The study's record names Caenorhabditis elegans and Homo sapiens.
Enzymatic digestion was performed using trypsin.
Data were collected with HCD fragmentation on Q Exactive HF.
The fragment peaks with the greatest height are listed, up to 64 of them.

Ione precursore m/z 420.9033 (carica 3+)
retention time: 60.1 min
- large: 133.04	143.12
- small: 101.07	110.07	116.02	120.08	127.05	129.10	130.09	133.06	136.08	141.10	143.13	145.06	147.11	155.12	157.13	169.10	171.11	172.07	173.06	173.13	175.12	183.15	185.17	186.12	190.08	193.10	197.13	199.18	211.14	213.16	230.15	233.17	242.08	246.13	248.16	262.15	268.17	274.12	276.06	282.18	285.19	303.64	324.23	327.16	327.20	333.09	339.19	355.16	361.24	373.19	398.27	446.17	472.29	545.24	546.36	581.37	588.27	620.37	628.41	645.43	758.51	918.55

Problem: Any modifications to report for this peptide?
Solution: Yes, report carbamidomethylation on C5 and carbamidomethylation on K8.

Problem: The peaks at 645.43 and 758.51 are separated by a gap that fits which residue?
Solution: The gap comes to 113.08. The residue that fits is leucine or isoleucine (L/I), residue mass 113.08.

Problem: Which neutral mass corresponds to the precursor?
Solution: 1259.688 Da [(m/z − 1.00728) × 3].

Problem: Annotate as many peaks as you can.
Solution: 143.12 a2 | 133.04 imm(C(cam)) | 333.09 GDC(+57.02) internal | 645.43 y5 | 147.11 y1 | 129.10 y1-H2O | 171.11 b2 | 248.16 y2 | 130.09 y1-NH3 | 546.36 y4 | 246.13 C(+57.02)L-CO internal | 758.51 y6 | 173.06 GD internal | 361.24 y3 | 185.17 LV-CO internal | 145.06 GD-CO internal | 276.06 DC(+57.02) internal | 446.17 LGDC(+57.02) internal | 285.19 VK(+57.02) internal | 398.27 LVK(+57.02) internal | 230.15 y2-H2O | 274.12 C(+57.02)L internal | 918.55 y7 | 213.16 LV internal | 373.19 C(+57.02)LV internal

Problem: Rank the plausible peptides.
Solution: GLGDC(+57.02)LVK(+57.02)ITK, probability 0.90

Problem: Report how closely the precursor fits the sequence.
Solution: Error in ppm: -2.1 (calculated m/z 420.9042).

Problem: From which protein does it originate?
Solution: ADP/ATP translocase 3 (SLC25A6, P12236, Homo sapiens), residues 156 to 166.

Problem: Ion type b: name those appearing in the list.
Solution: b2.

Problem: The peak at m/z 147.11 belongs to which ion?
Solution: Peak at m/z 147.11, assigned y1: the last residue (K), charge 1+.